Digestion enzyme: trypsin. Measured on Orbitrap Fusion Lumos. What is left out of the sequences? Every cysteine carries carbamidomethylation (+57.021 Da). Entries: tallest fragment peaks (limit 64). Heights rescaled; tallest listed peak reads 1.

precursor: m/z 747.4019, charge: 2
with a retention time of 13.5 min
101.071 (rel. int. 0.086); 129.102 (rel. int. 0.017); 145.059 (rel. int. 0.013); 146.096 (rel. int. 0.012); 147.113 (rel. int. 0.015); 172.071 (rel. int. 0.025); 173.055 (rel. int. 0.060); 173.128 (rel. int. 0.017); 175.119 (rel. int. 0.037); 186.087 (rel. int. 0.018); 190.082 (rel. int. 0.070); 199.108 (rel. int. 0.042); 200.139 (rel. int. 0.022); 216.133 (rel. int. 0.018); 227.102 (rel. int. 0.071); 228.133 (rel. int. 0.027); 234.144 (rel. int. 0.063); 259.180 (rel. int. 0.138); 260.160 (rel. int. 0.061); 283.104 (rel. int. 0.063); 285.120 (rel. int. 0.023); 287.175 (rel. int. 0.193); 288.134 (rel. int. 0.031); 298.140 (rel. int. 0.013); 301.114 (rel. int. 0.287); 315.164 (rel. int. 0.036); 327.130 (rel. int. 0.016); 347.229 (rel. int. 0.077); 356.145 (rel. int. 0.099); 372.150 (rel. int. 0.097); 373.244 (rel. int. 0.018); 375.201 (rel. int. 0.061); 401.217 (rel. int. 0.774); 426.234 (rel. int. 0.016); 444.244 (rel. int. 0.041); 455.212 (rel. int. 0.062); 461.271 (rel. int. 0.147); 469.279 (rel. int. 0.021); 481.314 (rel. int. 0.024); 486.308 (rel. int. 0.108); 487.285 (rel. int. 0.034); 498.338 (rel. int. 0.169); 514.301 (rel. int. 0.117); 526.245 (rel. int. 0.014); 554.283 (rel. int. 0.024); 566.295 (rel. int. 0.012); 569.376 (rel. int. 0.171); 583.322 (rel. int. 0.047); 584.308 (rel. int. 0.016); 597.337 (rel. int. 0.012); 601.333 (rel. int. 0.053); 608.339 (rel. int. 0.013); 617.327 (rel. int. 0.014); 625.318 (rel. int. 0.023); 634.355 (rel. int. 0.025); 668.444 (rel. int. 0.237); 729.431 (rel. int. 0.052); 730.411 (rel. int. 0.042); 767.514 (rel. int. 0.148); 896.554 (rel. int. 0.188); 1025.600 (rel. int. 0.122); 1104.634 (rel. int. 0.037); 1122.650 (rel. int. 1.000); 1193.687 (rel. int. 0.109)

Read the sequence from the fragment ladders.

The precursor, m/z 747.4019 with charge state 2+, has neutral mass 1492.789 Da.

y-ion ladder, read starting at the C-terminus, from H2O plus a proton (19.018):
y1 175.119: +156.101 = R
y? 498.338: +323.219 = residues not identified by this step
y? 569.376: +71.038 = A
y? 668.444: +99.068 = V
y? 767.514: +99.070 = V
y? 896.554: +129.040 = E
y? 1025.600: +129.046 = E
y? 1122.650: +97.050 = P
y? 1193.687: +71.037 = A
Spacing between the final y ion and MH+: 300.11 = possibly H + Y, or N + W (order not shown)

Series: b; read from: N-terminus; start: a proton (1.007):
b2 173.055: +172.048 = possibly D + G (order not shown)
b3 301.114: +128.059 = Q
b4 372.150: +71.036 = A

These singly charged ions give only part of the sequence: [172.048]QAPEEVVA[323.219]R.

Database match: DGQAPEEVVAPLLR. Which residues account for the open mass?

Gap 172.048 -> DG (172.048)
Gap 323.219 -> PLL (323.221)
Calculated mass 1492.789 Da; observed 1492.789 Da.

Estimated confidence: secure
Peak annotations: 101.071 -> Imm-Q, 145.059 -> a2, 173.055 -> b2, 175.119 -> y1, 186.087 -> int(GQ), 199.108 -> int(PE-CO), 227.102 -> int(PE), 283.104 -> b3-H2O, 298.140 -> int(APE), 301.114 -> b3, 356.145 -> int(PEE), 372.150 -> b4, 455.212 -> int(PEEV), 481.314 -> y4-NH3, 498.338 -> y4, 554.283 -> int(PEEVV), 569.376 -> y5, 625.318 -> int(PEEVVA), 668.444 -> y6, 767.514 -> y7, 896.554 -> y8, 1025.600 -> y9, 1104.634 -> y10-H2O, 1122.650 -> y10, 1193.687 -> y11